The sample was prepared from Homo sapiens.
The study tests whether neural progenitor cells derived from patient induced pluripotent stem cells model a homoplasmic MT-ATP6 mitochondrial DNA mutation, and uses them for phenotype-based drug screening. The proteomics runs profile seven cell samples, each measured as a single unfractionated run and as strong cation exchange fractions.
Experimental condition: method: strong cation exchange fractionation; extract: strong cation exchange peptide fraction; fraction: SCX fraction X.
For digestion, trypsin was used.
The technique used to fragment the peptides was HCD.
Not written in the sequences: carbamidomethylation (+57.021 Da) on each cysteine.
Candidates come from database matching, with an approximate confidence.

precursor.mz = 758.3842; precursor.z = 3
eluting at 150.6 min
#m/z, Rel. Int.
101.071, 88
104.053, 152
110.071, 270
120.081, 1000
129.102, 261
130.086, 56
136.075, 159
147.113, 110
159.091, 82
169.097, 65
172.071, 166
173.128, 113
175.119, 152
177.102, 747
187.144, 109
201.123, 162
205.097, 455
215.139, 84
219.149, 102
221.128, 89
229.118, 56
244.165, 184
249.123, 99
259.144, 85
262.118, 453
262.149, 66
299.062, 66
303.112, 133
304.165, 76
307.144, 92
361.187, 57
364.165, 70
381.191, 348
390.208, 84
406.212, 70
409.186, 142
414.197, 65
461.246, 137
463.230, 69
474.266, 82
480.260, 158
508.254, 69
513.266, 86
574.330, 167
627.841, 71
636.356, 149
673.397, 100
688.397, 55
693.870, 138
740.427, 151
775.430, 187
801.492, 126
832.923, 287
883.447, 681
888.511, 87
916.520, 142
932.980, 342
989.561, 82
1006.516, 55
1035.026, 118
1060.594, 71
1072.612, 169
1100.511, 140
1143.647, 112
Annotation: 175.119 -> y1 +R, 262.149 -> y2 +S, 390.208 -> y3 +Q, 461.246 -> y4 +A, 574.330 -> y5 +L, 673.397 -> y6 +V, 801.492 -> y7 +K, 916.520 -> y8 +D, 1072.612 -> y10 +GV, 1143.647 -> y11 +A, 636.356 -> y12^2+ +Q, 693.870 -> y13^2+ +D, 832.923 -> y15^2+ +FM, 883.447 -> y16^2+ +T, 932.980 -> y17^2+ +V, 1035.026 -> y19^2+ +GF, 205.097 -> b2 +GF, 262.118 -> b3 +G, 409.186 -> b4 +F, 508.254 -> b5 +V, 627.841 -> y12-17^2+, 177.102 -> a2, 381.191 -> a4, 480.260 -> a5, 173.128 -> internal VT-28, 201.123 -> internal VT, 221.128 -> internal TF-28, 249.123 -> internal TF, 304.165 -> internal GFV, 101.071 -> imm Q, 104.053 -> imm M, 120.081 -> imm F
Best match: GFGFVTFMDQAGVDKVLAQSR (99%)
Calculated monoisotopic mass: 2272.1310 Da | Error: -0.1 ppm | Explained intensity: 68% | Cleavages seen: 17 of 20 | Protein match: RNA-binding protein Musashi homolog 1 (MSI1, O43347)